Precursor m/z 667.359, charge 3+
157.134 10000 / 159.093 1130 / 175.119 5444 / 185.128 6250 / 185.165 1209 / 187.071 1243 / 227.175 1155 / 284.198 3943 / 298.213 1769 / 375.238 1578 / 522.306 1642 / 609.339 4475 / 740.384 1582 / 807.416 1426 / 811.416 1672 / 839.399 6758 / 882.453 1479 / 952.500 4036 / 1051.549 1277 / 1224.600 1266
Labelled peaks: a2 157.134, y1 175.119, b2 185.128, DA internal 187.071, IL internal 227.175, b3 298.213, y3 375.238, y4 522.306, y5 609.339, y6 740.384, y7 811.416, y8 882.453, y11 1224.600
Ranking: {"AILLVEHNLDAAMSFVTR": 0.99}
PTMs: none; Calculated monoisotopic mass: 1999.0561 Da; Share of listed intensity explained: 67%; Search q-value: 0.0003; Neutral mass: 1999.055 Da; Residues the ladder does not order: A1-I2, L4-H7, N8-D10, V16-T17

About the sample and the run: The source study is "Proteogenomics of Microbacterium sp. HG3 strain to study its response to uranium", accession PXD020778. Derived from Microbacterium sp. Experimental condition: strain: HG3. The digest was prepared with trypsin. The peptides were measured on Q Exactive HF.